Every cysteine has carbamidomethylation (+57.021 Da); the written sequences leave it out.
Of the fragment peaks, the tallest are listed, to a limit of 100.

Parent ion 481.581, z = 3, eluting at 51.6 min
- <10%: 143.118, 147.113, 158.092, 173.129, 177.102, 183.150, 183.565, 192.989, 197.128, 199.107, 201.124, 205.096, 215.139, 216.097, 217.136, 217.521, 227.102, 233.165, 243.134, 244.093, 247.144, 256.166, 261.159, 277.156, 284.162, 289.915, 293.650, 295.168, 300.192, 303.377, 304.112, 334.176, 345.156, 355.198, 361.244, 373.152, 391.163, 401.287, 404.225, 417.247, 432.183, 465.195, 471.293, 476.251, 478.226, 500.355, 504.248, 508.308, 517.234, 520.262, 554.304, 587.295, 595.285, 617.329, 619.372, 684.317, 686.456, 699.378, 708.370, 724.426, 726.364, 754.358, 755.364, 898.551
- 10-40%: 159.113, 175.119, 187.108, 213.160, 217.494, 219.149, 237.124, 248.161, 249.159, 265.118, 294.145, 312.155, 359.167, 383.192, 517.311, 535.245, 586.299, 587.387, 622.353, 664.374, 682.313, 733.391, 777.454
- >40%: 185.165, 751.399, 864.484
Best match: VFTNSLVFGTSDR
Chance of being right: 80%
Competing matches: none in contention
Annotation:
y1 175.119
y6 682.313
y5 535.245
y3-H2O 359.167
a2 219.149
y4 478.226
b2 247.144
y5-H2O 517.234
y1-NH3 158.092
Probable co-eluting peptide: VLENFLTK [z=2] - y1 147.113, b2 213.160, y2 248.161, y3 361.244, y5 622.353, y6 751.399, y7 864.484

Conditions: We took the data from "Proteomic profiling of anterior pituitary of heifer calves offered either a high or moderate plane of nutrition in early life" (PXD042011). The analysed material came from Bos taurus. The study asks how an enhanced plane of nutrition in early life affects the anterior pituitary proteome of heifer calves. Calves were fed a high or moderate plane of nutrition from 3 to 21 weeks of age. Anterior pituitary tissue was then harvested for label-free proteomics. Experimental condition: material: anterior pituitary; treatment: high plane of nutrition; time: 21 weeks of age. Proteins were subjected to digestion with trypsin. MS2 spectra: HCD, acquired on Q Exactive HF.